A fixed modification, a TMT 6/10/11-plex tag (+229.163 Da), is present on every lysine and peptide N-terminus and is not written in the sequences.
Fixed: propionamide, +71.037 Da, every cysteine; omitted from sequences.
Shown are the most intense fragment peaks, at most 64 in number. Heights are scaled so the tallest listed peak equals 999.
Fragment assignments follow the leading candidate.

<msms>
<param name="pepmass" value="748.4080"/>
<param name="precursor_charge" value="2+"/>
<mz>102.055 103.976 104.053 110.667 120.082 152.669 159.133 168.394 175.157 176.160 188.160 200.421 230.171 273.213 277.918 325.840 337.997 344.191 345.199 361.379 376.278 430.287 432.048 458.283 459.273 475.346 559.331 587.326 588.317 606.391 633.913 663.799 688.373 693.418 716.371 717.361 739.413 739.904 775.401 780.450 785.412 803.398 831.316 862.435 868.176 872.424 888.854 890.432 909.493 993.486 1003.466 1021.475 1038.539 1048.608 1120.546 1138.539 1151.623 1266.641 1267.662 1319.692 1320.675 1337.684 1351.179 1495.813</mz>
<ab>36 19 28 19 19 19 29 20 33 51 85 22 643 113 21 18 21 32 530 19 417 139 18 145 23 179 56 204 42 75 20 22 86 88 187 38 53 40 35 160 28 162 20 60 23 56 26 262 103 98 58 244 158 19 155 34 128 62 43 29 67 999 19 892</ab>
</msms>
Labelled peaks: y1 376.28; y2 475.35; y3 606.39; y4 693.42; y5 780.45; y6 909.49; y7 1038.54; y8 1151.62; b1 345.20; b2 458.28; b3 587.33; b4 716.37; b5 803.40; b6 890.43; b7 1021.48; b8 1120.55; b6-H2O 872.42; b7-H2O 1003.47; a2 430.29; a3 559.33; a4 688.37; a5 775.40; a6 862.44; a7 993.49; precursor-H2O(2+) 739.41; precursor-NH3(2+) 739.90; precursor 1495.81; imm. E 102.06; imm. M 104.05; cleaved tag 230.17
Plausible peptides:
1. DIEESSMVK (0.99)
Modifications: only the fixed ones
Formula: C58[13C]8H112N12[15N]2O22S
Monoisotopic mass: 1494.8005 Da
Precursor mass error: +0.6 ppm
Bond coverage: 8 of 8
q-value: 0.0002
Protein: Neurofilament medium polypeptide (Nefm, P08553)
Location: 207-215
Protein's organism: Mus musculus
Neutral mass: 1494.801 Da
Order taken from the database: none

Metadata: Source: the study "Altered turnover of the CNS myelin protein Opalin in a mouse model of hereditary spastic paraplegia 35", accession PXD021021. The specimen is from Mus musculus. Experimental condition: material: brain myelin; mixed conditions: wild type and FA2H knockout at 6, 13 and 17 months. The proteins underwent trypsin digestion. The spectra were recorded on LTQ Orbitrap Velos. Processing: isotope clusters collapsed and converted to charge 1; other peaks left as measured.